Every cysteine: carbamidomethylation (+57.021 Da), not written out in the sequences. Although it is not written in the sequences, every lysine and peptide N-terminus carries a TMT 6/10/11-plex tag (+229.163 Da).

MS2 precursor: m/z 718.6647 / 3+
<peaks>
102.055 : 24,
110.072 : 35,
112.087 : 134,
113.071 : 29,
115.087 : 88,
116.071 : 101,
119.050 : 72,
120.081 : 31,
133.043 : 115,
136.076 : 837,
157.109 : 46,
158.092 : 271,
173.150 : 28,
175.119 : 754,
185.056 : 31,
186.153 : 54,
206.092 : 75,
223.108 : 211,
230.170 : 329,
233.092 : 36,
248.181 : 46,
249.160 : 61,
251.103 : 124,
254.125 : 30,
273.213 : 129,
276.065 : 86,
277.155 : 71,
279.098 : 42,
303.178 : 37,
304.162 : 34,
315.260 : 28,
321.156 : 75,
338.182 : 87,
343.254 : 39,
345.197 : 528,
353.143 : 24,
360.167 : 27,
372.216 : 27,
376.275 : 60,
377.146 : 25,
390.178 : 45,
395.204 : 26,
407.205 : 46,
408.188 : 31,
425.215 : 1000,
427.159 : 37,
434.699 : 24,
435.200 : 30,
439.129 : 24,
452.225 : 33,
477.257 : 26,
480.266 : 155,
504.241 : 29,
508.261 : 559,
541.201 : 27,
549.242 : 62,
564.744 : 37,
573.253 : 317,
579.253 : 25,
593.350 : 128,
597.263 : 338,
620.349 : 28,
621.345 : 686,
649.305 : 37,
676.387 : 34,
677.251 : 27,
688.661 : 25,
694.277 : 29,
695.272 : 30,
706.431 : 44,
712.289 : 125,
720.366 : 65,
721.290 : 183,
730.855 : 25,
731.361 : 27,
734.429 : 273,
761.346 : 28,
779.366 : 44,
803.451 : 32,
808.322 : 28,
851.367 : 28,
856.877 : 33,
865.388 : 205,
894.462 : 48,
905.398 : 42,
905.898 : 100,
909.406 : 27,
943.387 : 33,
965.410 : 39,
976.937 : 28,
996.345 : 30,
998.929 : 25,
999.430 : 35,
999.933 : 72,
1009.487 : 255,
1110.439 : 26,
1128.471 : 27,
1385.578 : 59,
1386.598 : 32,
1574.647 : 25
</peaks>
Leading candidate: DYLLCDYNRDGDSYR, probability 0.99
Neutral mass: 2152.972 Da
Labelled peaks: 175.119 is y1, 338.182 is y2, 425.215 is y3, 597.263 is y5, 712.289 is y6, 434.699 is y7(2+), 573.253 is y9(2+), 905.398 is y14(2+), 345.197 is b1, 508.261 is b2, 621.345 is b3, 734.429 is b4, 894.462 is b5, 1009.487 is b6, 779.366 is b10(2+), 865.388 is b12(2+), 157.109 is y1-H2O, 158.092 is y1-NH3, 321.156 is y2-NH3, 407.205 is y3-H2O, 408.188 is y3-NH3, 579.253 is y5-H2O, 694.277 is y6-H2O, 851.367 is y7-NH3, 965.410 is y8-NH3, 1128.471 is y9-NH3, 564.744 is y9-NH3(2+), 856.877 is b12-NH3(2+), 480.266 is a2, 593.350 is a3, 706.431 is a4, 223.108 is internal SY-CO, 233.092 is internal SY-H2O, 249.160 is internal YL-CO, 251.103 is internal SY, 276.065 is internal CD, 277.155 is internal YL, 279.098 is internal DY, 439.129 is internal CDY, 549.242 is internal DYNR, 112.087 is Imm-R-NH3, 133.043 is Imm-C(cam), 136.076 is Imm-Y, 230.170 is cleaved tag

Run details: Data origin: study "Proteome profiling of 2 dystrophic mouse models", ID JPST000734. The sample was sourced from Mus musculus. Experimental condition: strain: C57BL/6 background; material: tibialis anterior muscle; health: mixed: healthy and Duchenne muscular dystrophy models; multiplexed genotypes: wild type, mdx, mdx52 (3 mice each); fraction: IEF fraction 17. Protease used: trypsin. The fragmentation method was HCD, and the measurements were made on Q Exactive.